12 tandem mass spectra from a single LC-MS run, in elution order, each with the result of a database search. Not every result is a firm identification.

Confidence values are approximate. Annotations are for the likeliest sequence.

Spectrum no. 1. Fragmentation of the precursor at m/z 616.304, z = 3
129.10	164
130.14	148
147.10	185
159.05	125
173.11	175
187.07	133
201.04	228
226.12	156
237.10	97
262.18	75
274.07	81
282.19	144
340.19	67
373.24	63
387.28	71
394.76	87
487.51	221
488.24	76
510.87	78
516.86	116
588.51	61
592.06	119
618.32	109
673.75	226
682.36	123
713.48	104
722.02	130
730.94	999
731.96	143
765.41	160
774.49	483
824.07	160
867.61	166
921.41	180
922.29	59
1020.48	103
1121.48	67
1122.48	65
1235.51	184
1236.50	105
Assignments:
mz,ion
147.10,y1 +K
262.18,y2 +D
921.41,y8
1020.48,y9 +V
510.87,y9++
1121.48,y10 +T
1235.51,y11 +N
618.32,y11++
682.36,y12++ +Q
730.94,y13++ +P
487.51,y13+++
774.49,y14++ +S
516.86,y14+++
824.07,y15++ +V
867.61,y16++ +S
201.04,b2 +LS
387.28,b4 +VS
129.10,y1-H2O
373.24,y3-H2O
488.24,y4-H2O
722.02,y13-H2O++
282.19,b3-H2O
173.11,a2
673.75,y12-NH3++ or y12-H2O++
765.41,y6 or y14-H2O++
922.29,y8 13C
1236.50,y11 13C
Best candidate: LSVSPQNTVGVRCDEDK
Certainty: 0.99
Alternative assignments: none close
Bonds covered: 11 of 16

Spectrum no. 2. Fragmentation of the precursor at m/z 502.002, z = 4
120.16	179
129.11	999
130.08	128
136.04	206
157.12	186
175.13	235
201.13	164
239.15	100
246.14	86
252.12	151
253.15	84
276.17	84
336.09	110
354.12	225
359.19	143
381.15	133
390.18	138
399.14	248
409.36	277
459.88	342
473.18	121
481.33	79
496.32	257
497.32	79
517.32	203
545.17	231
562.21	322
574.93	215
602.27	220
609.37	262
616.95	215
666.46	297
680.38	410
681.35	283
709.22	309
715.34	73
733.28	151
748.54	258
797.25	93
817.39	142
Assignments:
mz,ion
175.13,y1 +R
246.14,y2 +A
359.19,y3 +L
496.32,y4 +H
609.37,y5 +L
680.38,y6 +A
409.36,y7++ +H
459.88,y8++ +T
517.32,y9++ +D
574.93,y10++ +D
748.54,y13++ +YAL
545.17,y14+++ +H
157.12,b2 +GV
129.11,a2
817.39,y14++ or y7
136.04,immonium Y
497.32,y4 13C
Best candidate: GVTDHYALDDTHALHLAR
Certainty: 0.99
Alternative assignments: none close
Bonds covered: 13 of 17

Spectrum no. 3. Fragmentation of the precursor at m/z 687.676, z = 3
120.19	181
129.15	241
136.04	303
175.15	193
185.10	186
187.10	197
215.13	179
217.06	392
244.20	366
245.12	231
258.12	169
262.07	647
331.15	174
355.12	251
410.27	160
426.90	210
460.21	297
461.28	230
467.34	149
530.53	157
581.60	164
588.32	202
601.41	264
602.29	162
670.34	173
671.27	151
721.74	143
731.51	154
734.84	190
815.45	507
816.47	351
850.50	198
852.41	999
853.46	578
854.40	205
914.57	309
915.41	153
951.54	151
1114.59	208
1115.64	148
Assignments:
mz,ion
852.41,y7
426.90,y7++
951.54,y8 +V
1114.59,y9 +Y
850.50,y15++
262.07,b2 +FN
129.15,y1-H2O
244.20,b2-H2O or b5-H2O++
734.84,y12++ or b13++
120.19,immonium F
136.04,immonium Y
853.46,y7 13C
1115.64,y9 13C
Best candidate: FNVSGSPEQYVPYSTTRK isolated at M+1
Certainty: 0.90
Alternative assignments: none close
Bonds covered: 5 of 17

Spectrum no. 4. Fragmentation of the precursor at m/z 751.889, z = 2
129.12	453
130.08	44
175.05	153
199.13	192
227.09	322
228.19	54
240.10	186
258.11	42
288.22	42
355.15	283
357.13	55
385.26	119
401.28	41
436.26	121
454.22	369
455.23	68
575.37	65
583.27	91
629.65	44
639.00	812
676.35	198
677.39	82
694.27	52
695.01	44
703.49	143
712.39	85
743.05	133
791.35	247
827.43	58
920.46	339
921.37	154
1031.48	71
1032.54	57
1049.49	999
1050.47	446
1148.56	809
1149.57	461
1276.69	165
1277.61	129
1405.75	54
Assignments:
mz,ion
175.05,y1 +R
288.22,y2 +L
401.28,y3 +I
575.37,y5 +SS
676.35,y6 +T
791.35,y7 +D
920.46,y8 +E
1049.49,y9 +E
1148.56,y10 +V
1276.69,y11 +K
639.00,y11++
1405.75,y12 +E
703.49,y12++
227.09,b2 +PE
355.15,b3 +K
454.22,b4 +V
583.27,b5 +E
712.39,b6 +E
827.43,b7 +D
1031.48,y9-H2O
436.26,b4-H2O
694.27,b6-H2O
199.13,a2
743.05,precursor-H2O++
455.23,b4 13C
677.39,y6 13C
921.37,y8 13C
1050.47,y9 13C
1149.57,y10 13C
1277.61,y11 13C
Best candidate: PEKVEEDTSSILR
Certainty: 0.99
Alternative assignments: none close
Bonds covered: 11 of 12

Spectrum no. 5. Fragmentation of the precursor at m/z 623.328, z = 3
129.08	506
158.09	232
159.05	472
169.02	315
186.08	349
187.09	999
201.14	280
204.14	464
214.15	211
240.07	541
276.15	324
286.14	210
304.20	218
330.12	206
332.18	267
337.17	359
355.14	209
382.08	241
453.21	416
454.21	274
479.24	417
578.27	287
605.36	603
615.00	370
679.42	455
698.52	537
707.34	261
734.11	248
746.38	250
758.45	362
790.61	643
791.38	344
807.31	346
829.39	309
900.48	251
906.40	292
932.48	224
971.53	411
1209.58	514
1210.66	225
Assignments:
mz,ion
204.14,y2 +GK
332.18,y3 +K
479.24,y4 +F
240.07,y4++
578.27,y5 +V
679.42,y6 +T
807.31,y7 +Q
906.40,y8 +V
1209.58,y11 +STD
605.36,y11++
698.52,y13++ +SV
734.11,y14++ +A
790.61,y15++ +N
187.09,b2 +EG
286.14,b3 +V
129.08,y1-H2O
186.08,y2-H2O
169.02,b2-H2O
382.08,b4-H2O
159.05,a2
1210.66,y11 13C
Best candidate: EGVNASVSTDVQTVFKGK isolated at M+2
Certainty: 0.99
Alternative assignments: none close
Bonds covered: 12 of 17

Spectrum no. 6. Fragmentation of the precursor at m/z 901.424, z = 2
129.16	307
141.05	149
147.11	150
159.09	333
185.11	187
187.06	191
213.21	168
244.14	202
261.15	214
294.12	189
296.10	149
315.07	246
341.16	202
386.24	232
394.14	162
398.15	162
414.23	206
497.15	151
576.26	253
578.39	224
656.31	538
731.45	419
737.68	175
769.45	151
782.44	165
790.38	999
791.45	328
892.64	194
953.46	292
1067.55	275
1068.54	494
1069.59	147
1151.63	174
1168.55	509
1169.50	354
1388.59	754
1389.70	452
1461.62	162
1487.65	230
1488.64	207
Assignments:
mz,ion
147.11,y1 +K
294.12,y2 +F
578.39,y5 +NAV
790.38,y7 +PD
953.46,y8 +Y
1067.55,y9 +N
1168.55,y10 +T
1388.59,y12 +GY
1487.65,y13 +V
244.14,b3 +GAN(deam)
315.07,b4 +A
414.23,b5 +V
386.24,a5
129.16,b2 or y1-H2O
892.64,precursor-H2O++
791.45,y7 13C
1169.50,y10 13C
1389.70,y12 13C
1488.64,y13 13C
Best candidate: GAN(deam)AVGYTNYPDNAVFK
Certainty: 0.90
Alternative assignments: none close
Bonds covered: 10 of 16

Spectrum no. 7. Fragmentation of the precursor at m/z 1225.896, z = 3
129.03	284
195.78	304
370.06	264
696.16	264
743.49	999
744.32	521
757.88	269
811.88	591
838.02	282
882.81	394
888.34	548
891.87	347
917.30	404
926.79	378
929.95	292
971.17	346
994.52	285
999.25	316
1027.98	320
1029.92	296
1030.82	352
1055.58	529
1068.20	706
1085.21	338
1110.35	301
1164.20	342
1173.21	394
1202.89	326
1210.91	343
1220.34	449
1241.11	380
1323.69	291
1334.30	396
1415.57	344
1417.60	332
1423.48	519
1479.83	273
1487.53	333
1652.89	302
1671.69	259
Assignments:
mz,ion
743.49,y7
917.30,y9 +SS
1030.82,y10 +I
1110.35,y22++
1202.89,y24++ +NA
1164.20,y35+++
129.03,b2 +GA
1423.48,b30++
1671.69,y17-H2O
744.32,y7 13C
Best candidate: GAGGGQNDAEGDQINASKGEEEAGCVAEISSPLTEGVK isolated at M+1
Certainty: 0.60
Alternative assignments: none close

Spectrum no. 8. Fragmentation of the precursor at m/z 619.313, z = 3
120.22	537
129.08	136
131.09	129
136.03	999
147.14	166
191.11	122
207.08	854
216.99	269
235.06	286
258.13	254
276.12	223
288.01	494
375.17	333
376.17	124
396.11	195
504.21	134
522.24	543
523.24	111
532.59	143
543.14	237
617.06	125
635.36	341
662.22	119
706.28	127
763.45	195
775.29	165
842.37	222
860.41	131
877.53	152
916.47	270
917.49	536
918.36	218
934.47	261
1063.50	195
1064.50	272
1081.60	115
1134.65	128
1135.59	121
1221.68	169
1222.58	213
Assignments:
mz,ion
147.14,y1 +K
276.12,y2 +E
375.17,y3 +V
522.24,y4 +F
635.36,y5 +L
706.28,y6 +A
763.45,y7 +G
877.53,y8 +N
934.47,y9 +G
1081.60,y10 +F
235.06,b2 +AY
504.21,b5 +S(-h2o)EA
775.29,b8 +LSA
129.08,y1-H2O
258.13,y2-H2O
860.41,y8-NH3
916.47,y9-H2O
917.49,y9-NH3
1063.50,y10-H2O
1064.50,y10-NH3
1222.58,y12-NH3
207.08,a2
216.99,b2-H2O or b4++
120.22,immonium F
136.03,immonium Y
523.24,y4 13C
918.36,y9-NH3 13C
Best candidate: AYS(-h2o)EALSAFGNGALFVEK
Certainty: 0.50
Alternative assignments: AYSE(-h2o)ALSAFGNGALFVEK (prob. 0.30)
The fragments leave the site open.

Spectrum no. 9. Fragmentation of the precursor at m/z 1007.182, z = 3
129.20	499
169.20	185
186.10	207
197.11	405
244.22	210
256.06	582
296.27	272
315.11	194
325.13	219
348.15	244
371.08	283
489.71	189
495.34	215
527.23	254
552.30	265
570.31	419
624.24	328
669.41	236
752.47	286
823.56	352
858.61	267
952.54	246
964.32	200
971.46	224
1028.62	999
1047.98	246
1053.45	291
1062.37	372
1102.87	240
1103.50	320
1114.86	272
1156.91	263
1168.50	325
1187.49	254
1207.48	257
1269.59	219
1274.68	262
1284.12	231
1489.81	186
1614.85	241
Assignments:
mz,ion
348.15,y3 +SNK
624.24,y5 +EF
752.47,y6 +K
823.56,y7 +A
952.54,y8 +E
1053.45,y9 +T
527.23,y9++
1614.85,y14
1028.62,y19++
256.06,b3 +AIA
570.31,b7
669.41,b8 +V
964.32,b11 +PVV
129.20,y1-H2O
244.22,y2-NH3
552.30,b7-H2O
495.34,y4 or b6-H2O
Best candidate: AIAVSAGVPVVPGTDAPISC(triox)LTEAKEFSNK
Certainty: 0.25
Alternative assignments: none close

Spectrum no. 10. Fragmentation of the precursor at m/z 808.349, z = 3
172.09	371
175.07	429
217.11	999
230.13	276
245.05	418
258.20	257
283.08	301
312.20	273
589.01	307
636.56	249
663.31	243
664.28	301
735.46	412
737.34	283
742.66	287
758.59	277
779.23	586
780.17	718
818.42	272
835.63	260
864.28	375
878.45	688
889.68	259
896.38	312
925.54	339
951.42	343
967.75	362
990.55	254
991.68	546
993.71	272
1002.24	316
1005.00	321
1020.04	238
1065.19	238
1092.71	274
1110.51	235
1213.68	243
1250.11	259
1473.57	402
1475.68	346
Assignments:
mz,ion
175.07,y1 +R
312.20,y2 +H
735.46,y5 +FFE
864.28,y6 +E
1110.51,y8 +FV
1473.57,y11 +PYC
737.34,y11++
245.05,b2 +MI
663.31,b6
780.17,b14++
991.68,b17++ +EFF
217.11,a2
758.59,y19-H2O+++ or y19-NH3+++
Best candidate: MIMDTAGNDPYCFVEFFEHR isolated at M+1
Certainty: 0.90
Alternative assignments: none close
Bonds covered: 9 of 19

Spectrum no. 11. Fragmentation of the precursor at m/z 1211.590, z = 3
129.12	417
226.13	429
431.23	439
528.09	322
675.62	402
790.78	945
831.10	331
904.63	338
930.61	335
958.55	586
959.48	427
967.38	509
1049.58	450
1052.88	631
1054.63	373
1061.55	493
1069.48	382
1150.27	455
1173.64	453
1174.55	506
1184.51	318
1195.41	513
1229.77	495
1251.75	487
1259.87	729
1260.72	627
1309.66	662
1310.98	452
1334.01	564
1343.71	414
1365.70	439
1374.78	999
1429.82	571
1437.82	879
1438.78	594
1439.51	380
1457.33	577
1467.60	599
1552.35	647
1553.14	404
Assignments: no assignments
Best candidate: none found

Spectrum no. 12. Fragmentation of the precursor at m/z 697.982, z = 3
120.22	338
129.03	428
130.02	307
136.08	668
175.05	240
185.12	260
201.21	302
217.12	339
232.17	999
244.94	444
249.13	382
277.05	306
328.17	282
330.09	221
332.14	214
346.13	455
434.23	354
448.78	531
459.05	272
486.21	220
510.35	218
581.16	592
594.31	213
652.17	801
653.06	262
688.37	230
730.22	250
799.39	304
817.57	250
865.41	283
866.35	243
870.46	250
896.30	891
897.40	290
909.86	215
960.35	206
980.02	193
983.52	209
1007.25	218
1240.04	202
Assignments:
mz,ion
175.05,y1 +R
232.17,y2 +G
434.23,y4 +SN(deam)
581.16,y5 +F
652.17,y6 +A
799.39,y7 +F
896.30,y8 +P
448.78,y8++
983.52,y9 +S
277.05,b2 +EF
865.41,b8
330.09,y3-NH3
346.13,b3-H2O
249.13,a2
120.22,immonium F
653.06,y6 13C
897.40,y8 13C
Best candidate: EFSIESGDPFSPFAFSN(deam)GR
Certainty: 0.98
Alternative assignments: none close
Bonds covered: 10 of 18

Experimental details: Organism(s): Xenopus laevis. Experimental condition: material: egg extract; extract: biotinylated H3.3 N-terminal tail peptide pull-down, streptavidin beads. enzyme=trypsin. Instrument and fragmentation method: Orbitrap Fusion, HCD. Fragment masses are of low resolution, good to about 0.5 m/z.